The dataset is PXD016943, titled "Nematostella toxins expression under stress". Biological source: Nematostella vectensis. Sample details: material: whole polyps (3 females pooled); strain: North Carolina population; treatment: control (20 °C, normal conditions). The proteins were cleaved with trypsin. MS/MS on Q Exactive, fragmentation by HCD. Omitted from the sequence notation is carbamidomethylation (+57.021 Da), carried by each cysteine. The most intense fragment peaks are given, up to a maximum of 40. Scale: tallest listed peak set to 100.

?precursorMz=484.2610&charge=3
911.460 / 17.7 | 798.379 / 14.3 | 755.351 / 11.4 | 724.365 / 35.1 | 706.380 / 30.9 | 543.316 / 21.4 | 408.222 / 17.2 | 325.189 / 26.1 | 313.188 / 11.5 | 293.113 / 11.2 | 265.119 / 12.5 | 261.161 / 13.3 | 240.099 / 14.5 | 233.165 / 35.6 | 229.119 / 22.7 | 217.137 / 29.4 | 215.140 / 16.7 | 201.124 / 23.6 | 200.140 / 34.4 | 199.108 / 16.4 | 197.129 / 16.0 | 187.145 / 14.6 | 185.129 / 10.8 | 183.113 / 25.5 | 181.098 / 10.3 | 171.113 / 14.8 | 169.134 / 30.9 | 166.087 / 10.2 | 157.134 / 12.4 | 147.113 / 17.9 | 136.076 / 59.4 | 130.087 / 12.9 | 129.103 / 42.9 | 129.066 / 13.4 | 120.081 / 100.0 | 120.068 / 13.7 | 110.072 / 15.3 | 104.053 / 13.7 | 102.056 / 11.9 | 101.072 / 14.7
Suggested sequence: LDPTILDGHDNLK
Estimated confidence: 0.85
Modified residues: none | Calculated mass: 1449.7464 Da | Mass error: +10.2 ppm | Share of listed intensity explained: 21% | From protein: glutathione transferase (NEMVEDRAFT_v1g226731, A7S182) | Position in protein: 171-183 | Precursor neutral mass: 1449.761 Da | Order not shown by the fragments: L1-D2, P3-I5, D7-L12
What each peak is: 110.072 is H immonium, 129.103 is y1-H2O, 130.087 is y1-NH3, 147.113 is y1, 201.124 is a2, 229.119 is b2, 408.222 is y11+++, 798.379 is y7, 911.460 is y8